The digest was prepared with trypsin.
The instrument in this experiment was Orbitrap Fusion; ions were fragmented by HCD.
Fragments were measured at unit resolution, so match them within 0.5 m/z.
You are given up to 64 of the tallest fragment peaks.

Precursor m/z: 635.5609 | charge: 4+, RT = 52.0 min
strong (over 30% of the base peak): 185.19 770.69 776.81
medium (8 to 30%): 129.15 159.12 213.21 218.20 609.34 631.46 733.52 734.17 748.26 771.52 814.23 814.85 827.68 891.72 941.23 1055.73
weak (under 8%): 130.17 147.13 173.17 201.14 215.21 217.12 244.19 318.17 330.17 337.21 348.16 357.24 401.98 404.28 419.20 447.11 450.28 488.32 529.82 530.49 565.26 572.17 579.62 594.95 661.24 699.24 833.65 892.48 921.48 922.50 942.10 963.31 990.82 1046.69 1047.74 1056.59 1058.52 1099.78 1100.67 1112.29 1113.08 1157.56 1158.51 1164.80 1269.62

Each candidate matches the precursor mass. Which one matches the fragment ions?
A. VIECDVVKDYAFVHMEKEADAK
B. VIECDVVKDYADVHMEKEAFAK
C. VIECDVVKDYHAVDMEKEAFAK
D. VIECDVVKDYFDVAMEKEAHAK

Result: A, VIECDVVKDYAFVHMEKEADAK.

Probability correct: 99%
Identified fragments: 147.13 = y1 | 218.20 = y2 | 404.28 = y4 | 661.24 = y6 | 921.48 = y8 | 1058.52 = y9 | 529.82 = y9^2 | 1157.56 = y10 | 827.68 = y14^2 | 891.72 = y15^2 | 941.23 = y16^2 | 990.82 = y17^2 | 1099.78 = y19^2 | 733.52 = y19^3 | 776.81 = y20^3 | 814.23 = y21^3 | 213.21 = b2 | 129.15 = y1-H2O | 201.14 = y2-NH3 | 609.34 = b11-H2O^2 | 185.19 = a2 | 922.50 = y8 iso1